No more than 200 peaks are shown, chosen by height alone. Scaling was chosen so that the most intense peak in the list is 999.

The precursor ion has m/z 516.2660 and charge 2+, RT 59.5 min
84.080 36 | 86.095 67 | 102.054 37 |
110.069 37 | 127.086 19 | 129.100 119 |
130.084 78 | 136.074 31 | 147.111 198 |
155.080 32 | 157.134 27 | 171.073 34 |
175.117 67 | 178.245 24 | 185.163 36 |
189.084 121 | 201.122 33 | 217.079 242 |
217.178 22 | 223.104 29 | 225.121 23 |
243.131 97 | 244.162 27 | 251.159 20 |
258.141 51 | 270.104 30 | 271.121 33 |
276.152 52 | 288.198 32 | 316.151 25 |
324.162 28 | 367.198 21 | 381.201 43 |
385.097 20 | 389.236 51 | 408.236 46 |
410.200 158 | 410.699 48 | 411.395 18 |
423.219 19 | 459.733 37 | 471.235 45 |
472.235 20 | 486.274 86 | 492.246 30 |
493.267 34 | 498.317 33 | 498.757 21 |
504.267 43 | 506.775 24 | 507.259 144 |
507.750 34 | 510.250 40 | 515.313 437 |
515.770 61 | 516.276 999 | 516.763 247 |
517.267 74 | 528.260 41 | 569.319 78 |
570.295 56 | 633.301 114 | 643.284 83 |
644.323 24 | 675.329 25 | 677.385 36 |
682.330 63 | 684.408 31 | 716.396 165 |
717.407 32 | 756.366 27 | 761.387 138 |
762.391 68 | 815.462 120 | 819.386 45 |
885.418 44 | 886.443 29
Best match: SPTLEDLEK
Est. probability: 85%
Alternatives: STPLEDLEK, 10%
Molecular formula: C44H74N10O18
Calculated monoisotopic mass: 1030.5183 Da
Matched intensity: 23%
Neutral mass: 1030.517 Da
Ion assignments, taking the likeliest candidate: imm(K-17) at 84.080, imm(L/I) at 86.095, imm(E) at 102.054, y1-18 at 129.100, y1-17 at 130.084, y1 at 147.111, a3 at 258.141, y2 at 276.152, y3 at 389.236, int LEDL at 471.235, int LEDL isotope at 472.235, y4 at 504.267, p-18^2 at 507.259, p-17^2 at 507.750, b5-18 at 510.250, b5 at 528.260, y5 at 633.301, b6 at 643.284, b7 at 756.366, b8 at 885.418

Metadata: Sample details: organism: Saccharomyces cerevisiae. Proteolysis: trypsin. Fragmentation type: HCD.